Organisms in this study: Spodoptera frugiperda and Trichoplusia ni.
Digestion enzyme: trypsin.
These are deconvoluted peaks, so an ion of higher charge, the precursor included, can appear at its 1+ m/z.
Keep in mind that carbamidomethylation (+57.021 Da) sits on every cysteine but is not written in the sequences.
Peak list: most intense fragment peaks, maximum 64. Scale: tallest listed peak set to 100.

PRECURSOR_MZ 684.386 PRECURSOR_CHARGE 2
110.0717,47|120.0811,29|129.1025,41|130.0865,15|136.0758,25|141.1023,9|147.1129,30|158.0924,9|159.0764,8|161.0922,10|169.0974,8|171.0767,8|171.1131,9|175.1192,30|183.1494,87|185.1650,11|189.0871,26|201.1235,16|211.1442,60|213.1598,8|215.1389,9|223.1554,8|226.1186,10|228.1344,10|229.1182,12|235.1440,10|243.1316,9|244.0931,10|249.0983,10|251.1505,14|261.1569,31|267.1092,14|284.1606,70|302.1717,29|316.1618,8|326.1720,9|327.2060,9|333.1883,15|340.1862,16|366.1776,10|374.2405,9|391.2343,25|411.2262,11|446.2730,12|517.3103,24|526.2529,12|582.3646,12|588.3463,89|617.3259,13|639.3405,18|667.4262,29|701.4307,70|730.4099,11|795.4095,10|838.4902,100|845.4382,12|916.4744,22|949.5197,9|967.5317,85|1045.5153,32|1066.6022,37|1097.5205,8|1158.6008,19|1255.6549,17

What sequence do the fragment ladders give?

The uncharged mass of the precursor at m/z 684.386 (2+) is 1366.757 Da.

y series, read from the C-terminus, starting from water plus a proton (19.018):
y1 175.1192: +156.1014 = R
y3 333.1883: +158.0691 = a gap consistent with A + S, or G + T
y4 446.2730: +113.0847 = L/I
y5 517.3103: +71.0373 = A
y6 588.3463: +71.0360 = A
y7 701.4307: +113.0844 = L/I
y8 838.4902: +137.0595 = H
y9 967.5317: +129.0415 = E
y10 1066.6022: +99.0705 = V
Spacing between the final y ion and MH+: 301.16 = a gap of unknown composition

Reading the b ions from the N-terminus, with a proton (1.007) as the start:
b2 189.0871: +188.0798 = a gap consistent with G + M, or S + T
b3 302.1717: +113.0846 = L/I

From these steps alone: [188.0798 Da]LVEHLAAL[158.0691 Da]R. Any L could be I.

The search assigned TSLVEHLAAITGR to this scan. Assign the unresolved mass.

TS accounts for the 188.0798 gap (calc. 188.080).
TG accounts for the 158.0691 gap (calc. 158.069).
Peptide mass: 1366.757 Da (calculated).

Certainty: 99%
Fragment matches: 110.0717 imm(H) | 158.0924 y1-NH3 | 159.0764 internal TG | 161.0922 a2 | 171.0767 b2-H2O | 175.1192 y1 | 185.1650 internal LV-CO | 189.0871 b2 | 201.1235 internal SL | 213.1598 internal LV | 215.1389 internal IT | 223.1554 internal HL-CO | 229.1182 internal VE | 249.0983 internal EH-H2O | 251.1505 internal HL | 267.1092 internal EH | 284.1606 b3-H2O | 302.1717 b3 | 316.1618 y3-NH3 | 333.1883 y3 | 366.1776 internal VEH | 446.2730 y4 | 517.3103 y5 | 588.3463 y6 | 701.4307 y7 | 838.4902 y8 | 949.5197 y9-H2O | 967.5317 y9 | 1066.6022 y10